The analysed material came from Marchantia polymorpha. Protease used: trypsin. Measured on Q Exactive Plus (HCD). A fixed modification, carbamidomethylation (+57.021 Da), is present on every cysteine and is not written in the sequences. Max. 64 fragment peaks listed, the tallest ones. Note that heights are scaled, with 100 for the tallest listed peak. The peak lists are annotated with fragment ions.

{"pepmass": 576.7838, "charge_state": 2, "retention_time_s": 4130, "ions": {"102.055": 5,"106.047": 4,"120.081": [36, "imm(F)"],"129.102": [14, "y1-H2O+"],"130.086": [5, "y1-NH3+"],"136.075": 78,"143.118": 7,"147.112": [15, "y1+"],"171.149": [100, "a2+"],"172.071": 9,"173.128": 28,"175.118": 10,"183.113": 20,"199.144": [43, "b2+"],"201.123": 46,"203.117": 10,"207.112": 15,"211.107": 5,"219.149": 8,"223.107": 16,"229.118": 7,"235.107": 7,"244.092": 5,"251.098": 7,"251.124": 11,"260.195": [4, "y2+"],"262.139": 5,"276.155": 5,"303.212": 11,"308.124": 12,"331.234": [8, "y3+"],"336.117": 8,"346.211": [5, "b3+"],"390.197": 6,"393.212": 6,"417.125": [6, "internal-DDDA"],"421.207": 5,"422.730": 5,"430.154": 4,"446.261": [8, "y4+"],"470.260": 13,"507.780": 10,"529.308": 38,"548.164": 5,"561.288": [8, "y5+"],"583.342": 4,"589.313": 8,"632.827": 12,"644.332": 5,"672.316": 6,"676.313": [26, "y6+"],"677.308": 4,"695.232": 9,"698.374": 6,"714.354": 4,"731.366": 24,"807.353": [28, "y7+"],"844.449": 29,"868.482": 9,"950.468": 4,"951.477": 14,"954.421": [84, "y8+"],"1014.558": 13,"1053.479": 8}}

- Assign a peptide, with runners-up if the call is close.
  VVFMDDDAIK
Estimated confidence: 99%